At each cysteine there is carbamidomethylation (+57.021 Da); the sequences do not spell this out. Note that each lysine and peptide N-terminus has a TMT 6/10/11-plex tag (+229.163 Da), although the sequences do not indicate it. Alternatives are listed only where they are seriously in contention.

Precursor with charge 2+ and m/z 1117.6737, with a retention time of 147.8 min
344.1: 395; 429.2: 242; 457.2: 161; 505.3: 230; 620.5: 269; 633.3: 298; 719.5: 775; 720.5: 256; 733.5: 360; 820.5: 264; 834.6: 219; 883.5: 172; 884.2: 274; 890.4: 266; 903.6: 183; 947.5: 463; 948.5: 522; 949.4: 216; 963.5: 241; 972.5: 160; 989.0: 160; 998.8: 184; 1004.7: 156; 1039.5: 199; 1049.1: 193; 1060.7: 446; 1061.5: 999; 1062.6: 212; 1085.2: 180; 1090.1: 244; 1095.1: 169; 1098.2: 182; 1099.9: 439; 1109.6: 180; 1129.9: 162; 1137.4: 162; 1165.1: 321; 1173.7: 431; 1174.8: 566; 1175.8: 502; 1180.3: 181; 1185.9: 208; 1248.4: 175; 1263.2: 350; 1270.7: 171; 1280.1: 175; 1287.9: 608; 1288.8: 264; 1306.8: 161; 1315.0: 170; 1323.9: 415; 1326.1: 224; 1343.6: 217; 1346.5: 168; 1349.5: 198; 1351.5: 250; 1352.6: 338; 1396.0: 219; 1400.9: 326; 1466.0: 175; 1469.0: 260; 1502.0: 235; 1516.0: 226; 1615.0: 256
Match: NLYLSQLIILDTLEK
ID confidence: 0.99
Mods: only the fixed ones; Chemical formula: C98[13C]8H178N20[15N]2O29; Bond coverage: 12 of 14; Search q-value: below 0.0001; Protein: Neurofibromin (NF1, P21359); Residues: 78-92; Taxon: Homo sapiens; Measured neutral mass: 2233.333 Da; Stretches of unproven order: T12-L13, E14-K15
What each peak is:
b(7)+: 1061.5
y(4)+: 719.5
b(9)+: 1287.9
b(8)+: 1174.8
b(6)+: 948.5
b(8)+ M+1: 1175.8
y(6)+: 947.5
y(7)+: 1060.7
y(8)+: 1173.7
b(1)+: 344.1
b(4)+: 733.5
b(10)+: 1400.9
b(3)+: 620.5
b(9)+ M+1: 1288.8
b(5)+: 820.5
y(4)+ M+1: 720.5
y(12)+: 1615.0
a(2)+: 429.2
y(11)+: 1502.0
y(2)+: 505.3
b(11)+: 1516.0
y(5)+: 834.6
b(6)+ M+1: 949.4
b(7)+ M+1: 1062.6
b(9)-NH3+: 1270.7
b(2)+: 457.2

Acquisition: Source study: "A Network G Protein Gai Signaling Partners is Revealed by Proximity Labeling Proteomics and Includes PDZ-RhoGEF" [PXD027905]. Derived from Homo sapiens. Cleaved with trypsin. Fragmentation: CID; instrument: Orbitrap Fusion. Low-resolution MS/MS; allow 0.5 m/z on fragment masses.